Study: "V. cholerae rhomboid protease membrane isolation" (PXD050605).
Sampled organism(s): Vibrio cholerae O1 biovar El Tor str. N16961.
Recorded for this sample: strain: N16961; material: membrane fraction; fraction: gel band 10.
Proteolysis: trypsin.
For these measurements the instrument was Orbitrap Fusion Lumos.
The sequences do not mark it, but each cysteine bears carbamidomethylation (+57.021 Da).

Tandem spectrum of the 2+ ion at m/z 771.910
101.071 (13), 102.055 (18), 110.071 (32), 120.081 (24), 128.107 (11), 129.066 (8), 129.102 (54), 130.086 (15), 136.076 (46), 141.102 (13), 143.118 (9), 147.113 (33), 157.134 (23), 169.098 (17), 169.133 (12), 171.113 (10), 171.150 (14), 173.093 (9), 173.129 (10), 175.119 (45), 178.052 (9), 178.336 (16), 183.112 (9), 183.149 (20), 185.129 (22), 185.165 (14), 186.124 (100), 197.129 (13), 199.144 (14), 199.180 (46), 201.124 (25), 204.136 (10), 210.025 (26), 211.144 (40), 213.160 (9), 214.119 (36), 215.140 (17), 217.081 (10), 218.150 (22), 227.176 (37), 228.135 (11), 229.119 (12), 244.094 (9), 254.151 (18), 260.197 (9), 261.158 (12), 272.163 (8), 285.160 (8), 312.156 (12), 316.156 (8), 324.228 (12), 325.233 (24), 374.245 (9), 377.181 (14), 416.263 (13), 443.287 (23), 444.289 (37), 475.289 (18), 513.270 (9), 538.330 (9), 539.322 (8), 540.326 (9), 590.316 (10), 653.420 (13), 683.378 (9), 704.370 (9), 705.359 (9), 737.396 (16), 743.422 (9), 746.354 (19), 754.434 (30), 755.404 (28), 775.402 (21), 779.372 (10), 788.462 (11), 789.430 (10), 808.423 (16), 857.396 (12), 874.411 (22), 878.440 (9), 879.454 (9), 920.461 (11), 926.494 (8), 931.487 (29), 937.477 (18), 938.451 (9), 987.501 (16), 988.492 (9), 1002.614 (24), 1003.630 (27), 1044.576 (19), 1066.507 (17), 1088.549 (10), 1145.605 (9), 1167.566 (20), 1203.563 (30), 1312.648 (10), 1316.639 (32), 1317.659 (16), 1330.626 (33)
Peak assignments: y1 +R 175.119, y6 746.354, y7 +Q 874.411, y8 +L 987.501, y9 +T 1088.549, y10 +D 1203.563, y11 +I 1316.639, b2 +LI 227.176, y7-17 857.396, b5-18 538.330, a2 199.180, imm. Q 101.071, imm. E 102.055
Putative peptide: LIIDTLQQQEADR - strong, 90%
Modifications: none
Formula: C65H111N19O24
Share of listed intensity explained: 17%
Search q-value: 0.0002
Source protein: Chaperone SurA (surA, Q9KUS0)
Protein positions: 76-88
Neutral mass: 1541.805 Da